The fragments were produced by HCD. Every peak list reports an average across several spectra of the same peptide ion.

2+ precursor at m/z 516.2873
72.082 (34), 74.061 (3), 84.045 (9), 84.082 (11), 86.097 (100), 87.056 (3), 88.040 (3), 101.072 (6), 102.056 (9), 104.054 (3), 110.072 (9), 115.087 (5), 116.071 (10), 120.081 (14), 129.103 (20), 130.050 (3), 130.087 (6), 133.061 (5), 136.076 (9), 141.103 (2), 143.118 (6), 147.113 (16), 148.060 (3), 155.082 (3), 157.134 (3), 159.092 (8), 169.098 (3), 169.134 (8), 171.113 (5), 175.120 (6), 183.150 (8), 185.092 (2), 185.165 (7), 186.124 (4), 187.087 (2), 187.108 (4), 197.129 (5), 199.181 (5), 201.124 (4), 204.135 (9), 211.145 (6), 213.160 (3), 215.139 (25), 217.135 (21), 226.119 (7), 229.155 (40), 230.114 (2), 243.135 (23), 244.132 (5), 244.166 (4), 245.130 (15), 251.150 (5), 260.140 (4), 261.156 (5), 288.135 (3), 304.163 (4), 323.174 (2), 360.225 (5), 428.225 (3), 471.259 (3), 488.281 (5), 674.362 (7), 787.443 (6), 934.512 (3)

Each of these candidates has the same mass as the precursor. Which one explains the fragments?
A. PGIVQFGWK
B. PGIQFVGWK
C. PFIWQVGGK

Selected: C, PFIWQVGGK. Matched b and y ion counts: 3 for A, 3 for B and 9 for C.

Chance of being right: 99%
Peak annotations: 86.097 imm L/I | 72.082 imm V | 217.135 a2 | 129.103 y1-H2O | 147.113 y1 | 245.130 b2 | 120.081 imm F | 84.082 imm K-NH3 | 204.135 y2 | 84.045 imm Q-NH3 | 159.092 imm W | 674.362 y6 | 787.443 y7 | 130.087 y1-NH3 | 101.072 imm Q | 488.281 y5 | 244.132 y3-NH3 | 360.225 y4 | 261.156 y3 | 187.108 y2-NH3 | 186.124 y2-H2O | 934.512 y8 | 428.225 internal IWQ | 471.259 y5-NH3